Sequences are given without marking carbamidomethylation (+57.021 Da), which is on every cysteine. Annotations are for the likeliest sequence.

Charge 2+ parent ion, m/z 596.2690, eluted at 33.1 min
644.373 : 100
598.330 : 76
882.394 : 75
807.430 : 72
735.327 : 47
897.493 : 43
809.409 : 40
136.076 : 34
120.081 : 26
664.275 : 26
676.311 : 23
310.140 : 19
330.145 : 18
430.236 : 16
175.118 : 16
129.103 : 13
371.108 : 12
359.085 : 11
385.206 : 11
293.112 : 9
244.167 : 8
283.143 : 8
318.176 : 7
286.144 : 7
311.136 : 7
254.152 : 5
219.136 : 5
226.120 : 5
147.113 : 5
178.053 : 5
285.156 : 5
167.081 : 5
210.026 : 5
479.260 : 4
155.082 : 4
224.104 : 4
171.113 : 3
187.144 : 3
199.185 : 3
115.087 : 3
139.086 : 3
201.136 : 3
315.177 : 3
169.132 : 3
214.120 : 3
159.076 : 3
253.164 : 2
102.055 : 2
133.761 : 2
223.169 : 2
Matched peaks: 102.055 (imm E), 120.081 (imm F), 136.076 (imm Y), 283.143 (b3-H2O), 293.112 (y2-NH3), 310.140 (y2), 735.327 (b7), 882.394 (b8)
Call: KGDSEFAFYQ
Confidence in the match: uncertain, 60%

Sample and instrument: Sampled organism(s): Chlamydomonas reinhardtii. The study examines how UV-B exposure changes the proteome of the green alga Chlamydomonas reinhardtii, with attention to photoprotection and light-harvesting complex proteins. Cells were exposed to UV-B or kept under a UV-B-blocking filter, both under dim white light, for 16 h, in three biological replicates each. Sample details: material: cells, membrane-enriched pellet; treatment: UV-B; time: 16 h; medium: High Salt Medium. For digestion, trypsin was used. Instrument: Q Exactive HF.